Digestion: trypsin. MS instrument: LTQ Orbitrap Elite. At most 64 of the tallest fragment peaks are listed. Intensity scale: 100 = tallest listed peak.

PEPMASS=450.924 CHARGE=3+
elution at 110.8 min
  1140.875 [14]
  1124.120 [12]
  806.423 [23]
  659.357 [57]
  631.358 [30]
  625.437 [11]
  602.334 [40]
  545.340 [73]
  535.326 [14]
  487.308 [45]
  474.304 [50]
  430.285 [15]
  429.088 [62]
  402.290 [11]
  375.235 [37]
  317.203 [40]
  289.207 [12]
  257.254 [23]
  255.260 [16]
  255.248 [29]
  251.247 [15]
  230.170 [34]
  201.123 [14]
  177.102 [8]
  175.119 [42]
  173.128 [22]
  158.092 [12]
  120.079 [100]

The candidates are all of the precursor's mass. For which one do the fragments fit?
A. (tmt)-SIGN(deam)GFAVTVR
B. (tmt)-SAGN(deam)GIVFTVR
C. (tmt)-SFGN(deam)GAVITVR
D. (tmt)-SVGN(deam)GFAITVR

Answer: A, (tmt)-SIGN(deam)GFAVTVR.

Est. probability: 99%
Assignments: {"y1": 175.119, "y3": 375.235, "y4": 474.304, "y5": 545.340, "b1": 317.203, "b2": 430.285, "b3": 487.308, "b4": 602.334, "b5": 659.357, "b6": 806.423, "y1-NH3": 158.092, "a1": 289.207, "a2": 402.290, "a5": 631.358, "internal VT-CO": 173.128, "internal VT": 201.123, "imm F": 120.079, "tag ion": 230.170}